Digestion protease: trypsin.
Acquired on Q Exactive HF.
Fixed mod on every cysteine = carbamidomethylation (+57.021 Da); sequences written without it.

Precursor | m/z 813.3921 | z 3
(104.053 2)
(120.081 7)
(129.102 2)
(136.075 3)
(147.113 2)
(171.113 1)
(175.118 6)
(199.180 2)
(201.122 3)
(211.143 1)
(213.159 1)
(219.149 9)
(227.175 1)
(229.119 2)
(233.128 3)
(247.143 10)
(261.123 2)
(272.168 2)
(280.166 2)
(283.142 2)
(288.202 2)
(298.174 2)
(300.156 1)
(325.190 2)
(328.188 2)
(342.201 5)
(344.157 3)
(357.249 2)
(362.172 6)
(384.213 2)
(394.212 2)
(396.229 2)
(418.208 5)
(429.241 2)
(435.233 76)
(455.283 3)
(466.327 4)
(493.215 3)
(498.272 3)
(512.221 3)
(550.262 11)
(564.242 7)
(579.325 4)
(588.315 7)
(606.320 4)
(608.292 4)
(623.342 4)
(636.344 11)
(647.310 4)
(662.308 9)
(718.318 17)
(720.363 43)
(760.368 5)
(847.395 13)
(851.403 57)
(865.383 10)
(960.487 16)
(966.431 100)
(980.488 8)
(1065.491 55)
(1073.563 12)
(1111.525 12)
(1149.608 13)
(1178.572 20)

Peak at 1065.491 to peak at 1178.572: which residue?
Difference 113.081, in line with leucine or isoleucine (L/I) (residue mass 113.084).

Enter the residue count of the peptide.
Number of residues: 21.

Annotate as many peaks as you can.
175.118	y1
435.233	y3
550.262	y4
720.363	y6
851.403	y7
966.431	y8
1065.491	y9
1178.572	y10
247.143	b2
394.212	b3
418.208	y3-NH3
1111.525	b10-H2O
219.149	a2
171.113	internal-GI
201.122	internal-ID-CO
213.159	internal-LV
229.119	internal-ID
233.128	internal-PY-CO
261.123	internal-PY
344.157	internal-PYT-H2O
362.172	internal-PYT
564.242	internal-PYTMA
104.053	immonium M
120.081	immonium F
136.075	immonium Y

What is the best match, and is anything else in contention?
VFFPYTMAATMLVDMGIDPYR
How sure: near certain

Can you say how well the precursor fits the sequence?
The computed m/z is 813.3913; the error is therefore +1.0 ppm.